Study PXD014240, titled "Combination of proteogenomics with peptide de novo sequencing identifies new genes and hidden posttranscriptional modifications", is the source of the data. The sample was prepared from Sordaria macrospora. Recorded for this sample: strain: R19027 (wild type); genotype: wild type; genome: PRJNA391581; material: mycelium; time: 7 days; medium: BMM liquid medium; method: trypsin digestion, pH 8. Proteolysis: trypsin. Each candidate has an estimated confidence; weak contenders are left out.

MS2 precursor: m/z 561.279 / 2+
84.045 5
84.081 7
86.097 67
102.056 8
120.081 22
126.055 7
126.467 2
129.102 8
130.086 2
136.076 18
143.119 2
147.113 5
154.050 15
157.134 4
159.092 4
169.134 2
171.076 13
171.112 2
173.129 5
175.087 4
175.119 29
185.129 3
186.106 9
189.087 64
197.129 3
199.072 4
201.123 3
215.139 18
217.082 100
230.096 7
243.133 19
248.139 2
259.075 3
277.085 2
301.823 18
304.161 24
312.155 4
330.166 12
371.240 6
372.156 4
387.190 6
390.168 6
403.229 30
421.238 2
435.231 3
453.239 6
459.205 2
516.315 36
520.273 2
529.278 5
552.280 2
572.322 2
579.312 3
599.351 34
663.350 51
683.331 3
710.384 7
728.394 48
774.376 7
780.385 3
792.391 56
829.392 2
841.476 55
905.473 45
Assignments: y1 +R = 175.119, y2 +E = 304.161, y3 +V = 403.229, y4 +L = 516.315, y5 +M[Oxidation] = 663.350, y6 +E = 792.391, y7 +L = 905.473, y7^2 = 453.239, b2 +SE = 217.082, b3 +L = 330.166, b4 +E = 459.205, y5-CH4SO = 599.351, y6-CH4SO = 728.394, y6-H2O = 774.376, y7-CH4SO = 841.476, b2-H2O = 199.072, b3-H2O = 312.155, a2 = 189.087, parent-CH4SO^2 = 529.278, int(EL-CO) = 215.139, int(EL) = 243.133, int(EM[Oxidation]-H2O) = 259.075, int(EM[Oxidation]) = 277.085, int(LEM[Oxidation]-H2O) = 372.156, int(LEM[Oxidation]) = 390.168, imm(E-H2O) = 84.045, imm(L/I) = 86.097, imm(E) = 102.056
Interpretation: SELEM[Oxidation]LVER (prob. 0.99)
PTMs: oxidation on M5 | Elemental formula: C46H80N12O18S | Bonds covered: 7 of 8 | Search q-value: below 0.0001 | From protein: 26S proteasome regulatory subunit RPN1 (SMACR_04798, A0A8S9A7L0) | Protein positions: 57-65 | Species: Sordaria macrospora | Order not shown by the fragments: S1-E2